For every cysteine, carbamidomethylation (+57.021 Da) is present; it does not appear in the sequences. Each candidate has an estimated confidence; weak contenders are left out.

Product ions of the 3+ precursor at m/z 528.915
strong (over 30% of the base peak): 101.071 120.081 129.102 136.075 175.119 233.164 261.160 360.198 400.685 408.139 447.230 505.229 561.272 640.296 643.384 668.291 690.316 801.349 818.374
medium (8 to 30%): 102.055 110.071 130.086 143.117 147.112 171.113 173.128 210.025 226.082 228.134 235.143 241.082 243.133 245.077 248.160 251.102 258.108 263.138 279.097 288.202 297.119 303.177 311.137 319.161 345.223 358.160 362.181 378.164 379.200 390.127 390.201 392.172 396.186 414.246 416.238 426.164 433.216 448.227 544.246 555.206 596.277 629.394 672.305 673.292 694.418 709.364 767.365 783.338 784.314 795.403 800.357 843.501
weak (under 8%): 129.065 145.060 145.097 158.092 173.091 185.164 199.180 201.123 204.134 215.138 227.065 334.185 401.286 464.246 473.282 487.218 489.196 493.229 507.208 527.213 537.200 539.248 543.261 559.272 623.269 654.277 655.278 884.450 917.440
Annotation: 175.12 = y1+, 303.18 = y2+, 360.20 = y3+, 447.23 = y4+, 561.27 = y5+, 690.32 = y6+, 818.37 = y7+, 917.44 = y8+, 261.16 = b2+, 390.20 = b3+, 505.23 = b4+, 668.29 = b5+, 767.37 = b6+, 158.09 = y1-NH3+, 543.26 = y5-H2O+, 544.25 = y5-NH3+, 672.31 = y6-H2O+, 673.29 = y6-NH3+, 800.36 = y7-H2O+, 801.35 = y7-NH3+, 400.69 = y7-H2O++, 654.28 = y11-NH3++, 487.22 = b4-H2O+, 233.16 = a2+, 640.30 = a5+, 145.06 = SG internal, 215.14 = LE-CO internal, 227.07 = ED-H2O internal, 228.13 = VQ internal, 235.14 = YV-CO internal, 243.13 = LE internal, 245.08 = ED internal, 251.10 = DY-CO internal, 258.11 = QE internal, 263.14 = YV internal, 279.10 = DY internal, 358.16 = LED internal, 378.16 = DYV internal, 390.13 = EDY-H2O internal, 408.14 = EDY internal, 507.21 = EDYV internal, 101.07 = Imm-Q, 102.06 = Imm-E, 120.08 = Imm-F, 136.08 = Imm-Y
Match: FLEDYVQENSGQR
Match confidence: 0.99
Monoisotopic mass: 1583.7216 Da; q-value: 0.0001; From protein: Lipoxygenase (AXG93_2507s1220, A0A176W5K5); Species: Marchantia polymorpha; Measured neutral mass: 1583.723 Da; Order not shown by the fragments: F1-L2

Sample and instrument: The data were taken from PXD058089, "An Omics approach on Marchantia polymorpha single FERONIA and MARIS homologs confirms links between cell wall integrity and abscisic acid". Taxon: Marchantia polymorpha. Sample conditions: run type: fraction series; material: thallus with rhizoids; pooled conditions: Tak-1, Tak-2, Mpfer-1, Mpmri-1; extract: strong cation exchange fractionation; fraction: SCX fraction 7. Digestion was done with trypsin. Fragment spectra were generated by HCD and measured on Q Exactive Plus.